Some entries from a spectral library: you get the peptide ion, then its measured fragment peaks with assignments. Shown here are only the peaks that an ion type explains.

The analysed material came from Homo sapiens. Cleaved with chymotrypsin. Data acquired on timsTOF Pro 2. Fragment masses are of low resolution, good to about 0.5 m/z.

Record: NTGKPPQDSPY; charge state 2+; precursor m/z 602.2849
279.2 (57) "y2"
401.2 (7) "b4"
593.3 (28) "precursor-H2O++"
723.4 (9) "b7"
803.4 (100) "y7"
804.4 (32) "y7 iso1"
907.4 (9) "b9-H2O"
908.4 (26) "b9-NH3"
925.4 (64) "b9"
926.4 (32) "b9 iso1"
988.5 (38) "y9"
989.5 (22) "y9 iso1"
1004.4 (11) "b10-H2O"
How sure: confident, 99%

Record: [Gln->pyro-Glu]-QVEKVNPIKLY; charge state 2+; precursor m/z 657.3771
277.1 (7) "y2-H2O"
295.2 (27) "y2"
423.3 (30) "y3"
424.3 (7) "y3 iso1"
468.3 (17) "b4"
549.3 (11) "b5-H2O"
566.9 (100) "b10++"
567.4 (92) "b5"
633.4 (54) "y5"
634.4 (20) "y5 iso1"
648.4 (14) "precursor-H2O++"
653.4 (10) "a6"
664.3 (20) "b6-NH3"
665.3 (9) "b6-NH3 iso1"
681.4 (62) "b6"
682.4 (18) "b6 iso1"
747.4 (21) "y6"
778.4 (11) "b7"
846.5 (15) "y7"
874.5 (19) "b8-NH3"
891.5 (70) "b8"
892.5 (26) "b8 iso1"
974.6 (7) "y8"
1019.6 (48) "b9"
How sure: confident, 99%